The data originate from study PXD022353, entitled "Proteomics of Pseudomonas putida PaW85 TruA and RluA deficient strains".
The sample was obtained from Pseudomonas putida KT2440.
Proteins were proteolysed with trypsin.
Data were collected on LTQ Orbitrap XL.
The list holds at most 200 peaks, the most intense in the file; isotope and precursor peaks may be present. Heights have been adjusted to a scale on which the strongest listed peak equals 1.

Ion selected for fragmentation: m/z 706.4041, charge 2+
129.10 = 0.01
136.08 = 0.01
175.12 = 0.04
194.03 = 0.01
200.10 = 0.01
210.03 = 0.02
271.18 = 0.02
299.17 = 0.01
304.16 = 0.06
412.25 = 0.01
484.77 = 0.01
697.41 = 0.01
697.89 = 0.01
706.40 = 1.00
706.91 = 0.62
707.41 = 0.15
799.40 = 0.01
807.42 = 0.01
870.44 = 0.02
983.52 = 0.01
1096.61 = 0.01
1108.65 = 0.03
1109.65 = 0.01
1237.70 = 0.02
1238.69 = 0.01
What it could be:
1. AAGVLIALNREER (good)
PTMs: none
Monoisotopic mass: 1410.7943 Da
Precursor mass error: -0.5 ppm
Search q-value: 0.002
Source protein: Orotate phosphoribosyltransferase (pyrE, Q88C92)
Residues: 147-159
Protein's organism: Pseudomonas putida
Stretches of unproven order: A1-G3, I6-E11
Identified fragments:
ion	m/z
y1	175.12
y2	304.16
b3	200.10
b4	299.17
b5	412.25
b11	1108.65
b12	1237.70
y6-NH3	799.40
y7-NH3	870.44
y8-NH3	983.52
y9-NH3	1096.61
a4	271.18
parent-NH3++	697.89
parent++	706.40
parent++ isotope	706.91
parent++ 2nd isotope	707.41
b11 isotope	1109.65
b12 isotope	1238.69